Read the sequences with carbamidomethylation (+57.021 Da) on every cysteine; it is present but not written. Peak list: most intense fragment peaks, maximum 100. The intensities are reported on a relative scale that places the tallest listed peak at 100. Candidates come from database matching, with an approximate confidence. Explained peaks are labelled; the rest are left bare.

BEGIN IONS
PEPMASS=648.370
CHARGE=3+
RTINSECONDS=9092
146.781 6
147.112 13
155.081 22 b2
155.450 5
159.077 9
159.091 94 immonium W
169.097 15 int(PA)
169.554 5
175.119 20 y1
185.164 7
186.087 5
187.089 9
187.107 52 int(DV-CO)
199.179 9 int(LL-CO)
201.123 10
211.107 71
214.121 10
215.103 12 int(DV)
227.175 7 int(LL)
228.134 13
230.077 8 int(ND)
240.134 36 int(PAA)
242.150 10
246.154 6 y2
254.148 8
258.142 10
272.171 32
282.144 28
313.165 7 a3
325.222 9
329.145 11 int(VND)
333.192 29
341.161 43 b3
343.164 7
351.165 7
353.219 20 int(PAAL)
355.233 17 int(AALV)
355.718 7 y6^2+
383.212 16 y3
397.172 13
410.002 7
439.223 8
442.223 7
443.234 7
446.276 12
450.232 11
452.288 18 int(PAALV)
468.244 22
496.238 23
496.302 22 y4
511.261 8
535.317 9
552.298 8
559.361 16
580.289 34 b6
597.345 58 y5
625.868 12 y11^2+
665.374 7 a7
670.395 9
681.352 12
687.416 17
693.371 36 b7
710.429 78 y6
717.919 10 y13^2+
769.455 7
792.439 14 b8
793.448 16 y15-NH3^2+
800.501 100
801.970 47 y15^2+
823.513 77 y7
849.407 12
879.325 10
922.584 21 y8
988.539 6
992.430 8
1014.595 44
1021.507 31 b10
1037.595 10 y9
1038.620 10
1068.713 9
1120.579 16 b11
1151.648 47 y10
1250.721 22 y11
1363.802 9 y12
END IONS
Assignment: PGWPAALVNDVLLTLHAR
Match confidence: very strong, 99%
PTMs: none
Elemental formula: C90H143N25O23
Calculated monoisotopic mass: 1942.0789 Da
Matched intensity: 59%
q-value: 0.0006
Cleavage: one end was not made by the enzyme
Stretches of unproven order: P1-G2, P4-A5

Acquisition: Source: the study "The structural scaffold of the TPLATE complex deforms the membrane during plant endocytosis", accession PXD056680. Material from Arabidopsis thaliana was analysed. Peptides were generated by digestion with trypsin.